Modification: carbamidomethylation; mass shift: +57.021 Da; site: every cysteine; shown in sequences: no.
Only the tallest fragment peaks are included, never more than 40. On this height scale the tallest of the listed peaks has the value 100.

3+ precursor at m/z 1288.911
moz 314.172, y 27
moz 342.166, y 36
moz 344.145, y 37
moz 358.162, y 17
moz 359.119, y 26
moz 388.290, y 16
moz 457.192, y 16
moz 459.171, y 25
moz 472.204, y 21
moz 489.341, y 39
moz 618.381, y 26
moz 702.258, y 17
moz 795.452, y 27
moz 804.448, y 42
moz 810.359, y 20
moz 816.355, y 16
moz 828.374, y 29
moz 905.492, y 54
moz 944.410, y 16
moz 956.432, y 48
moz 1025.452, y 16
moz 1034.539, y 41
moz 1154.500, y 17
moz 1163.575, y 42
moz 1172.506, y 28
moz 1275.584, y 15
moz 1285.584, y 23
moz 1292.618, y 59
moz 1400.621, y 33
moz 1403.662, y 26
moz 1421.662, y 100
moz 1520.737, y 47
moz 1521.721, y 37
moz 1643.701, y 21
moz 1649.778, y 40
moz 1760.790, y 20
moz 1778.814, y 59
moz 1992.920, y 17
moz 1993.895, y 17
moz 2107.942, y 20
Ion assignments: 388.290 [y3 +KLK], 489.341 [y4 +T], 618.381 [y5 +E], 804.448 [y7 +GE], 905.492 [y8 +T], 1034.539 [y9 +E], 1163.575 [y10 +E], 1292.618 [y11 +E], 1421.662 [y12 +E], 1520.737 [y13 +V], 1649.778 [y14 +E], 1778.814 [y15 +E], 1992.920 [y17 +DV], 2107.942 [y18 +D], 1275.584 [y11-NH3], 1403.662 [y12-H2O], 1760.790 [y15-H2O], 344.145 [int(DID)], 358.162 [int(ELD)], 359.119 [int(DQD)], 459.171 [int(DLDD)], 472.204 [int(LDQD)]
Peptide candidates:
#1 ADIDNK[+43.0058]EQSELDQDLDDVEEVEEEETGEETKLK, probability 35%
#2 something else, probability 65%

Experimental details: organism=Homo sapiens. Proteolytic enzyme: trypsin. Setup: Q Exactive, HCD.